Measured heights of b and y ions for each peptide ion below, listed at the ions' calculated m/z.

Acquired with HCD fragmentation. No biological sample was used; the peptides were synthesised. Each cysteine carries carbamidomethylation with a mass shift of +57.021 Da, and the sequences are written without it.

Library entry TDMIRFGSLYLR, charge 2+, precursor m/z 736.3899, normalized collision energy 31
175.119: 24 y1 / 217.082: 7 b2 / 288.203: 3 y2 / 348.122: 8 b3 / 451.266: 2 y3
506.290: 3 y8^2+ / 617.308: 4 b5 / 628.353: 100 y10^2+ / 708.404: 8 y6 / 855.472: 11 y7
908.429: 3 b8 / 1021.514: 8 b9 / 1184.577: 9 b10 / 1297.661: 9 b11

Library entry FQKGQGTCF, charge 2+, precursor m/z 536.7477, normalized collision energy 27
166.086: 36 y1 / 276.134: 52 b2 / 326.117: 75 y2 / 374.193: 6 b7^2+ / 404.229: 5 b3
427.165: 4 y3 / 454.208: 20 b8^2+ / 461.251: 4 b4 / 463.213: 6 y8^2+ / 484.186: 8 y4
589.309: 22 b5 / 646.331: 6 b6 / 669.266: 13 y6 / 747.378: 30 b7 / 797.361: 100 y7
907.409: 22 b8 / 925.420: 17 y8

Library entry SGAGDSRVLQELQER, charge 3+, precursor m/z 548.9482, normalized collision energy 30
145.061: 33 b2 / 175.119: 5 y1 / 216.098: 9 b3 / 273.119: 1 b4 / 304.162: 3 y2
365.678: 1 b8^2+ / 388.146: 1 b5 / 432.220: 7 y3 / 545.304: 9 y4 / 550.770: 1 b11^2+
585.833: 2 y9^2+ / 629.349: 58 y10^2+ / 631.279: 2 b7 / 674.347: 15 y5 / 686.863: 20 y11^2+
715.373: 100 y12^2+ / 730.348: 4 b8 / 750.892: 63 y13^2+ / 779.403: 33 y14^2+ / 802.405: 9 y6
843.432: 3 b9 / 915.489: 3 y7 / 1014.558: 2 y8 / 1100.533: 1 b11

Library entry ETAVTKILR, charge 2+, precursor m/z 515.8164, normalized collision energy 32
175.119: 15 y1 / 231.098: 11 b2 / 265.195: 2 y4^2+ / 288.203: 11 y2 / 302.135: 20 b3
315.719: 12 y5^2+ / 365.253: 15 y6^2+ / 400.771: 35 y7^2+ / 401.203: 3 b4 / 401.287: 30 y3
451.295: 26 y8^2+ / 502.251: 1 b5 / 529.382: 32 y4 / 630.430: 100 y5 / 729.498: 32 y6
743.430: 1 b7 / 800.535: 37 y7 / 901.583: 3 y8

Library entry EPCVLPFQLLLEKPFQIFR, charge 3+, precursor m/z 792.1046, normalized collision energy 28
175.119: 2 y1 / 645.882: 2 y10^2+ / 702.424: 4 y11^2+ / 766.453: 4 y12^2+ / 807.451: 11 y6
839.988: 5 y13^2+ / 888.514: 100 y14^2+ / 935.546: 5 y7 / 945.056: 40 y15^2+ / 994.590: 7 y16^2+
1064.589: 6 y8 / 1074.606: 6 y17^2+ / 1177.673: 7 y9 / 1290.757: 3 y10 / 1403.841: 2 y11

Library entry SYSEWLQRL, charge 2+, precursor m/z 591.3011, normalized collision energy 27
251.103: 30 b2 / 288.203: 13 y2 / 338.135: 9 b3 / 358.216: 4 y5^2+ / 416.262: 23 y3
466.253: 3 y7^2+ / 467.177: 6 b4 / 525.754: 5 b8^2+ / 529.346: 32 y4 / 547.785: 2 y8^2+
653.257: 5 b5 / 715.425: 47 y5 / 766.341: 3 b6 / 844.468: 20 y6 / 931.500: 100 y7
1050.500: 1 b8

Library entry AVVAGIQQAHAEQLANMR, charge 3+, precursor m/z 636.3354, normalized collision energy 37
171.113: 100 b2 / 175.119: 31 y1 / 246.123: 32 y4^2+ / 270.181: 33 b3 / 341.218: 6 b4
420.202: 16 y3 / 491.239: 17 y4 / 535.264: 29 y9^2+ / 604.324: 15 y5 / 634.812: 12 y11^2+
698.841: 5 y12^2+ / 732.382: 29 y6 / 755.383: 4 y13^2+ / 783.894: 26 y14^2+ / 819.412: 28 y15^2+
861.425: 46 y7 / 868.947: 16 y16^2+ / 932.462: 72 y8 / 1069.521: 71 y9 / 1140.558: 49 y10
1268.616: 26 y11 / 1396.675: 6 y12